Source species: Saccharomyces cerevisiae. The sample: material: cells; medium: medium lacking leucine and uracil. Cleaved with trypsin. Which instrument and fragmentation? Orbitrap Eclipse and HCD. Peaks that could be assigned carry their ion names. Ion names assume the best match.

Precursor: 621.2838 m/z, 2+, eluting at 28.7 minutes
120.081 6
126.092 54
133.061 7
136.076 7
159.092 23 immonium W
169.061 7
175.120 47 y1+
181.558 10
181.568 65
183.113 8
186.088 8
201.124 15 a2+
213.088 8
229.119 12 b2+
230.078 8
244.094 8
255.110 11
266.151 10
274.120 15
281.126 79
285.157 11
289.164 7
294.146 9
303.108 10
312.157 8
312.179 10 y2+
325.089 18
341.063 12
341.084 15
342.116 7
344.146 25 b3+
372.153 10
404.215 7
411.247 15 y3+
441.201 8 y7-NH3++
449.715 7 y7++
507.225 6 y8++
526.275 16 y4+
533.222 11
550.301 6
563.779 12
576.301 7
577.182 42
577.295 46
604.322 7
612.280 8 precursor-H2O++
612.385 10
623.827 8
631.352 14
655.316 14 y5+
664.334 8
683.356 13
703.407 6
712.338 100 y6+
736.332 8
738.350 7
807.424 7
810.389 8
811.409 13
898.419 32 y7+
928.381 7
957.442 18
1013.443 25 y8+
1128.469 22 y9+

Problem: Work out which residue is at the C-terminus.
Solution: That is arginine (R).

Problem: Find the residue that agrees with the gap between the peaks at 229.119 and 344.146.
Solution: The observed gap, 115.027, agrees with the residue mass of aspartate (D), 115.027.

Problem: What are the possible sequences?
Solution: LDDWGEDVHR (99%)